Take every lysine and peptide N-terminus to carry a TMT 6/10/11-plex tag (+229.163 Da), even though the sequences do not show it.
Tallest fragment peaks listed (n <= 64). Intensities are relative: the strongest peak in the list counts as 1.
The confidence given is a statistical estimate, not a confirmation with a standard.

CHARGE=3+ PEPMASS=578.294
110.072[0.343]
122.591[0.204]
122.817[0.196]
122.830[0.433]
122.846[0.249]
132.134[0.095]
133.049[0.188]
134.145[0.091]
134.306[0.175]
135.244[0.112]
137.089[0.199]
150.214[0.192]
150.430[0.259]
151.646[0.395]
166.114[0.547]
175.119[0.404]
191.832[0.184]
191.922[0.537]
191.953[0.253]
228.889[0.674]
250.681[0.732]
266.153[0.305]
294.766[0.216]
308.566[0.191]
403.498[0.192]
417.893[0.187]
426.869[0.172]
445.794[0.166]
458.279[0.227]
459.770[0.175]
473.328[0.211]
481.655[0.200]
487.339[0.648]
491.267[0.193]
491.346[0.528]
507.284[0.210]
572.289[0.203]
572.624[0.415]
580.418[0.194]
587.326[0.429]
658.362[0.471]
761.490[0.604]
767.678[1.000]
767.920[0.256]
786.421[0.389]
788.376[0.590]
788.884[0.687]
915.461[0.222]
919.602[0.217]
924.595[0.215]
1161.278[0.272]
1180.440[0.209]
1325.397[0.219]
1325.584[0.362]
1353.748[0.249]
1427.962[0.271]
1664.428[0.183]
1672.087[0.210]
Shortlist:
1) VEEAQEASEAERR (0.99)
Modified residues: only the fixed ones
Molecular formula: C67[13C]4H118N21[15N]O28
Explained intensity: 20%
Bonds covered: 8 of 12
Observed mass: 1731.860 Da
Order taken from the database: V1-E2, A7-E9, A10-E11
Annotated peaks: 166.114 is y2 2+ | 175.119 is y1 | 266.153 is y4 2+ | 458.279 is b2 | 572.289 is precursor-H2O 3+ | 572.624 is precursor-NH3 3+ | 587.326 is b3 | 658.362 is b4 | 786.421 is b5 | 915.461 is b6

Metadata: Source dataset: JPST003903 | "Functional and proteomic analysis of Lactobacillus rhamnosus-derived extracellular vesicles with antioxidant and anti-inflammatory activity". Sample organism: Lacticaseibacillus rhamnosus. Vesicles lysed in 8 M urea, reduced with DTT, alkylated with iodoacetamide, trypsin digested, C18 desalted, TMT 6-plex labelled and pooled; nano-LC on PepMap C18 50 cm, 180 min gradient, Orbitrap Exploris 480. The digest was prepared with trypsin. Fragment ions were generated by HCD.